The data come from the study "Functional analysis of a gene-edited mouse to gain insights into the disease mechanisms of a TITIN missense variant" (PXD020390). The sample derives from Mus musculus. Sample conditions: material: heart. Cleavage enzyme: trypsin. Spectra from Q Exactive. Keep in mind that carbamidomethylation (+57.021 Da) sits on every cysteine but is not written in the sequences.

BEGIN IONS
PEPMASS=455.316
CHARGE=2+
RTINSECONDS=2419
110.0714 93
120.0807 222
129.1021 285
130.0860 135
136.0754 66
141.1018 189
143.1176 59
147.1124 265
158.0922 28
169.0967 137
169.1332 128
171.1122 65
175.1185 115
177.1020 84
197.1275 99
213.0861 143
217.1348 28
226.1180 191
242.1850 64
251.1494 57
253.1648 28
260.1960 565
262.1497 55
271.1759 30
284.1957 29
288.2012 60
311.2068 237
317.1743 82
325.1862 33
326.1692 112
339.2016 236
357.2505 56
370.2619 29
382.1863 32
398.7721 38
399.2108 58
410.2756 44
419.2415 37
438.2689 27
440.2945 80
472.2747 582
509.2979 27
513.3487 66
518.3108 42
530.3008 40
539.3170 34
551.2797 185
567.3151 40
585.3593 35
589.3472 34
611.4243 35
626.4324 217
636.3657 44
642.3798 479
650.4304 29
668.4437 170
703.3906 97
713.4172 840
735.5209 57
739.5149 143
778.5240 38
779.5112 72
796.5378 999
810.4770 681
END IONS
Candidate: IGLLRPLK
Match confidence: 0.99
Could also be: none
Taxon: Mus musculus
Cleavage: one end was not made by the enzyme
Identified fragments:
ion	m/z
y1	147.1124
y2	260.1960
y3	357.2505
y4	513.3487
y5	626.4324
y6	739.5149
y6^2	370.2619
y7	796.5378
y7^2	398.7721
b2	171.1122
b3	284.1957
b6	650.4304
y1-H2O	129.1021
y1-NH3	130.0860
y2-H2O	242.1850
y7-NH3	779.5112
a2	143.1176
int. GLLR	440.2945